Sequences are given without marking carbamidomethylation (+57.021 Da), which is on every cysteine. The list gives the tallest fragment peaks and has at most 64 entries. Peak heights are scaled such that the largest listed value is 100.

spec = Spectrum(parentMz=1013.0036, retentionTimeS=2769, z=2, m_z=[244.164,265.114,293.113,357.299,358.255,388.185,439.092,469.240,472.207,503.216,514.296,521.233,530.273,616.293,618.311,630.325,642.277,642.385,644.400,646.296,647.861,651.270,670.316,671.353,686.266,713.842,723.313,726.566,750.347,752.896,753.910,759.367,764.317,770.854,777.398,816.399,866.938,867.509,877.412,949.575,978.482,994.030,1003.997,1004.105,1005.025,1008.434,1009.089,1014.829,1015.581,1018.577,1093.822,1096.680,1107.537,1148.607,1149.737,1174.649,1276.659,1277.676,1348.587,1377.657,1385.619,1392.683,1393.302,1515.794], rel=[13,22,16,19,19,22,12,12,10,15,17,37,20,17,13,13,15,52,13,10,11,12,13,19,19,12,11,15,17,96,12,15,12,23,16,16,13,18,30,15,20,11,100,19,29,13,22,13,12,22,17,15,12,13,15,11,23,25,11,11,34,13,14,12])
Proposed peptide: EYLDIDQMIFDRELPK (confidence 90%)
Mods: none
Calculated monoisotopic mass: 2023.9925 Da
Error: +0.1 ppm
Matched intensity: 37%
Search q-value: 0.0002
Residues whose order the peaks leave open: E1-Y2, L3-D4, I5-D6, I9-D11, R12-L14, P15-K16
Peak labels: 244.164 -> y2 +PK, 642.385 -> y5 +REL, 1148.607 -> y9, 1276.659 -> y10 +Q, 752.896 -> y12++ +ID, 866.938 -> y14++ +LD, 293.113 -> b2 +EY, 521.233 -> b4 +LD, 1008.434 -> b8, 630.325 -> y10-NH3++, 388.185 -> b3-H2O, 503.216 -> b4-H2O, 616.293 -> b5-H2O, 265.114 -> a2, 1003.997 -> p-H2O++

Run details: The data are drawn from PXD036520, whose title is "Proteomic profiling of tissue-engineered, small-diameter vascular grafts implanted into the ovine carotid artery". The sample is from Ovis aries. Protein digestion was performed with trypsin. Mass spectrometer: timsTOF Pro.